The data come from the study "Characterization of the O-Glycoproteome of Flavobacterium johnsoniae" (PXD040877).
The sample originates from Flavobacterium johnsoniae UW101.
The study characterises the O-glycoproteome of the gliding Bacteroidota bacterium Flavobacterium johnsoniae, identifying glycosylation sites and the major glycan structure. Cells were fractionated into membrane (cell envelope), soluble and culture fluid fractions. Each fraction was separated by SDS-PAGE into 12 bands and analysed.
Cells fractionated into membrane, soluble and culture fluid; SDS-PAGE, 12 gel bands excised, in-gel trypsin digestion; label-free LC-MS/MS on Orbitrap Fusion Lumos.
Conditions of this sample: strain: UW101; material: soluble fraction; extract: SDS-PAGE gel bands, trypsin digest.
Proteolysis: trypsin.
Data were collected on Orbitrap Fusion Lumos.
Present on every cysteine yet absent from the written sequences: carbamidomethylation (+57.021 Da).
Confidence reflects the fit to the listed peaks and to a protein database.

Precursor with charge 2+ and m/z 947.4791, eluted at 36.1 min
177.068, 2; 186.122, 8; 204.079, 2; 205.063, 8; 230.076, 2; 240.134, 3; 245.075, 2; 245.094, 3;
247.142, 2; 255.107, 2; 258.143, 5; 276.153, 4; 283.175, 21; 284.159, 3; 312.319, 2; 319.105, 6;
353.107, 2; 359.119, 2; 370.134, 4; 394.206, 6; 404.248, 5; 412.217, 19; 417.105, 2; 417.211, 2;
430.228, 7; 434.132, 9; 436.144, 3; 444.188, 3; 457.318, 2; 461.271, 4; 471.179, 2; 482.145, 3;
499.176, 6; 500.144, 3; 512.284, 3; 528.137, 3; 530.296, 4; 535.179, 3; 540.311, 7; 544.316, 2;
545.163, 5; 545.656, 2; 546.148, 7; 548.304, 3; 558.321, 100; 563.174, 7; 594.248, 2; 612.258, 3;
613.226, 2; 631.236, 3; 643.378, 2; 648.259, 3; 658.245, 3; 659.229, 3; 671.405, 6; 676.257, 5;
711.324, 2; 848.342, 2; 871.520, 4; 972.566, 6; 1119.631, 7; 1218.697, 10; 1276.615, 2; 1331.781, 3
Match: M[+15.9949]GNDEIVFTSLIPGKEK
Confidence: very high
Mods: oxidation on M1
Elemental formula: C83H136N20O28S
Calculated monoisotopic mass: 1892.9554 Da
Cleavages seen: 13 of 16
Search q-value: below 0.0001
Observed mass: 1892.944 Da
What each peak is: a2 177.068; int GK 186.122; b2 205.063; int ND 230.076; int DE 245.075; int VF 247.142; b3-CH4SO 255.107; y2-H2O 258.143; y2 276.153; int PGK 283.175; b3 319.105; int NDE 359.119; b4-CH4SO 370.134; y3 404.248; int PGKE 412.217; b4-NH3 417.105; b4 434.132; y4 461.271; b5-CH4SO 499.176; a5 535.179; y5-H2O 540.311; b5-H2O 545.163; b5-NH3 546.148; y5 558.321; b5 563.174; b6-CH4SO 612.258; a6 648.259; b6-H2O 658.245; b6-NH3 659.229; y6 671.405; b6 676.257; b7-CH4SO 711.324; y8 871.520; y9 972.566; y10 1119.631; y11 1218.697; y12 1331.781